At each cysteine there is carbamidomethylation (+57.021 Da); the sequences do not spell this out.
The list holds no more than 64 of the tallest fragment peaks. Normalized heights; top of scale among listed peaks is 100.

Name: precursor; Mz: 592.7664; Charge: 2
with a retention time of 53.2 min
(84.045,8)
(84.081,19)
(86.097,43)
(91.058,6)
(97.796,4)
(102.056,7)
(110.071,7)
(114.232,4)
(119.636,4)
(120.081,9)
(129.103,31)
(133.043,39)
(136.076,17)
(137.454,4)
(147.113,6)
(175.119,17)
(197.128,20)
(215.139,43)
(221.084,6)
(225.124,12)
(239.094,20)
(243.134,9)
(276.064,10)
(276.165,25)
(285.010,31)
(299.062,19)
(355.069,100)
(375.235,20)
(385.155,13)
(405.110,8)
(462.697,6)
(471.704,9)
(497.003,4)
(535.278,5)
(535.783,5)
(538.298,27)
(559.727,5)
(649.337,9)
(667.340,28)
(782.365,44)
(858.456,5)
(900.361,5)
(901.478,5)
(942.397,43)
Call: ELCDEYVTR 99%
Matched intensity: 56%; Backbone bonds with an ion: 7 of 8; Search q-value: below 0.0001; Protein's organism: Bacillus atrophaeus; Residues whose order the peaks leave open: E1-L2
Peak annotations:
782.365,y6
942.397,y7
215.139,a2
86.097,L/I immonium
133.043,C(cam) immonium
667.340,y5
538.298,y4
276.165,y2
375.235,y3
175.119,y1
136.076,Y immonium
385.155,b3-H2O
225.124,b2-H2O
276.064,internal CD
243.134,b2
471.704,y7^2+
84.045,E-H2O immonium
405.110,internal CDE
102.056,a1
462.697,y7-H2O^2+

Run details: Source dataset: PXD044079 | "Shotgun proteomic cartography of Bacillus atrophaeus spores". Source species: Bacillus atrophaeus ATCC 9372. Conditions of this sample: strain: ATCC 9372; material: spores; extract: SDS-PAGE single band, trypsin digest. Proteolysis was carried out with trypsin. Measured on Q Exactive HF.